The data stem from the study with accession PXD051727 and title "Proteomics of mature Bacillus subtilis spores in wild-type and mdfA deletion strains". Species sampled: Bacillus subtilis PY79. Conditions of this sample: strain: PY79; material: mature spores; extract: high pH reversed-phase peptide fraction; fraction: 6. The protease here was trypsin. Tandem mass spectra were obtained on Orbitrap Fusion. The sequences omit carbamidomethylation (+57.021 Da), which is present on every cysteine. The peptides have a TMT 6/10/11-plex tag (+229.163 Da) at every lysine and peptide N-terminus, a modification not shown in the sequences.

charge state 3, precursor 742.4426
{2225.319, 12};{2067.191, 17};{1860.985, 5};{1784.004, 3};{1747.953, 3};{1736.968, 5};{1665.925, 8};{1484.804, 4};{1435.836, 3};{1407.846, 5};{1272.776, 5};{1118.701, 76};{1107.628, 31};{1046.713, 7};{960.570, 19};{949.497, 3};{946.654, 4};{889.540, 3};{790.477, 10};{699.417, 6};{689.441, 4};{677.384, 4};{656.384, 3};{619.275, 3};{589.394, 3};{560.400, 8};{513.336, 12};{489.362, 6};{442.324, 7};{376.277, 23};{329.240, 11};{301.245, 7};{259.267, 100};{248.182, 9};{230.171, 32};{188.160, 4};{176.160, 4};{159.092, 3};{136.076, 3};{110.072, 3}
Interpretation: VIFKGDPGYTEAIK
P(correct): 0.99
Chemical formula: C96[13C]12H172N19[15N]3O27; Calculated mass: 2224.3076 Da; Error: -0.7 ppm; Explained intensity: 55%; Backbone bonds with an ion: 11 of 13; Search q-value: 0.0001; Observed mass: 2224.306 Da; Residues whose order the peaks leave open: G5-D6, P7-G8
Explained peaks:
* 136.076 = imm(Y)
* 230.171 = cleaved tag
* 301.245 = a1
* 329.240 = b1
* 376.277 = y1
* 442.324 = b2
* 489.362 = y2
* 560.400 = y3
* 589.394 = b3
* 619.275 = int(PGYTEA)
* 677.384 = int(FKGD)
* 689.441 = y4
* 946.654 = b4
* 1107.628 = y8
* 1118.701 = b6
* 1272.776 = b8
* 1407.846 = a9
* 1435.836 = b9
* 1665.925 = b11
* 1736.968 = b12
* 1784.004 = y12
* 2225.319 = precursor